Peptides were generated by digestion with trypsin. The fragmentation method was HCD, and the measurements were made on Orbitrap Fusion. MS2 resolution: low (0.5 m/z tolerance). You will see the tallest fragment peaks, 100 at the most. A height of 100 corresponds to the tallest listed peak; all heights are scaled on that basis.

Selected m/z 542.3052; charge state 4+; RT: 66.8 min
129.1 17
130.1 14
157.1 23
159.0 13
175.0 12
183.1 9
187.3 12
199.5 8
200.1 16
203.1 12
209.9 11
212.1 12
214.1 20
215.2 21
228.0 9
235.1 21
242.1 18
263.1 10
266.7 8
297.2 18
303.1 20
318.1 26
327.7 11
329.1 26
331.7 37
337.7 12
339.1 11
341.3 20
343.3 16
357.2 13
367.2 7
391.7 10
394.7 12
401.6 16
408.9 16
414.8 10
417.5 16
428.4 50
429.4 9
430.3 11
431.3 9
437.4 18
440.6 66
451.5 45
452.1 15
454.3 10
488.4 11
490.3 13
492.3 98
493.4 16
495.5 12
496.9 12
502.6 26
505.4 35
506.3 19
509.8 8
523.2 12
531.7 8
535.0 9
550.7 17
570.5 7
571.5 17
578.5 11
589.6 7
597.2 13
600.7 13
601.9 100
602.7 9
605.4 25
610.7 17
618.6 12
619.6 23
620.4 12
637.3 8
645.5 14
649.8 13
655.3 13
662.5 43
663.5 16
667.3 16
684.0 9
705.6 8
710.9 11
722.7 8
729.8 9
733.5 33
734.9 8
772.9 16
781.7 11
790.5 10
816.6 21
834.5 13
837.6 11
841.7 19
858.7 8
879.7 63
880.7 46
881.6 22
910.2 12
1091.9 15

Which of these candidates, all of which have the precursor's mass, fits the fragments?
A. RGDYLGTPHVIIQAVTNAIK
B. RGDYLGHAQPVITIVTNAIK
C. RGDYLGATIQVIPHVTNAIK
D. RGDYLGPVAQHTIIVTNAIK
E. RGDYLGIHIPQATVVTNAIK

C. b and y ions with a match: 12 for A, 14 for B, 22 for C, 16 for D and 14 for E.

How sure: 99%
Peak assignments:
214.1: b2
329.1: b3
331.7: b6++
367.2: b7++
440.6: y8++
492.3: b4
493.4: b4 M+1
605.4: b5
610.7: y11++
645.5: y6
662.5: b6
663.5: b6 M+1
705.6: a7
733.5: b7
781.7: y15++
834.5: b8
879.7: y8